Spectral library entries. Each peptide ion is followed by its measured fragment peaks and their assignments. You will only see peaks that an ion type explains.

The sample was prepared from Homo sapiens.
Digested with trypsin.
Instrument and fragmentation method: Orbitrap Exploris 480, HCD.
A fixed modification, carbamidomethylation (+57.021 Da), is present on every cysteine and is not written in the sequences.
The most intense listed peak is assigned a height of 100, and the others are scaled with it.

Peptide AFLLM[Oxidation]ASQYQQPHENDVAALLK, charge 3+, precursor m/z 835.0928
> (120.081 | 29) = Imm-F
> (129.102 | 15) = y1-H2O
> (147.113 | 25) = y1
> (191.118 | 49) = a2
> (199.180 | 21) = internal-LL-CO
> (216.098 | 11) = internal-SQ
> (219.080 | 16) = internal-M[Oxidation]A
> (219.113 | 93) = b2
> (227.175 | 15) = internal-LL
> (260.197 | 19) = y2
> (261.126 | 14) = internal-LM[Oxidation]
> (292.129 | 8) = internal-QY
> (332.197 | 92) = b3
> (373.280 | 10) = y3
> (374.211 | 14) = internal-LLM[Oxidation]
> (417.286 | 10) = a4
> (444.317 | 8) = y4
> (445.280 | 17) = b4
> (515.355 | 10) = y5
> (592.315 | 14) = b5
> (603.826 | 28) = y11(2+)
> (614.423 | 9) = y6
> (659.346 | 15) = y12-NH3(2+)
> (667.857 | 11) = y12(2+)
> (724.695 | 11) = y19(3+)
> (725.031 | 24) = y19(3+) iso1
> (762.388 | 12) = y20(3+)
> (813.416 | 39) = y14(2+)
> (868.934 | 9) = y15-NH3(2+)
> (877.445 | 15) = y15(2+)
> (920.962 | 57) = y16(2+)
> (956.481 | 100) = y17(2+)
> (972.536 | 10) = y9
> (998.000 | 15) = y18-CH4SO(2+)
> (998.500 | 23) = y18-CH4SO(2+) iso1
> (1029.999 | 71) = y18(2+)
> (1086.541 | 31) = y19(2+)
Certainty: 99%

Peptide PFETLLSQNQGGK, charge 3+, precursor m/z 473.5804
> (120.081 | 28) = Imm-F
> (129.102 | 20) = y1-H2O
> (130.086 | 9) = y1-NH3
> (131.081 | 25) = y3(2+)
> (147.113 | 17) = y1
> (173.128 | 34) = internal-LS-CO
> (201.123 | 29) = internal-LS
> (204.135 | 16) = y2
> (215.139 | 6) = internal-TL
> (216.098 | 17) = internal-SQ
> (217.133 | 23) = a2
> (243.109 | 10) = internal-QN
> (245.129 | 30) = b2
> (261.156 | 14) = y3
> (277.118 | 11) = internal-FE
> (351.165 | 8) = y7-NH3(2+)
> (359.677 | 7) = y7(2+)
> (372.188 | 11) = y4-NH3
> (374.171 | 45) = b3
> (378.166 | 8) = internal-FET
> (389.214 | 13) = y4
> (457.208 | 36) = b4-H2O
> (467.910 | 7) = parent-NH3(3+)
> (475.219 | 51) = b4
> (486.231 | 12) = y5-NH3
> (503.257 | 50) = y5
> (560.307 | 25) = a5
> (570.292 | 41) = b5-H2O
> (588.302 | 44) = b5
> (614.289 | 30) = y6-NH3
> (631.317 | 17) = y6
> (701.323 | 13) = y7-NH3
> (718.348 | 100) = y7
> (831.433 | 7) = y8
Certainty: 99%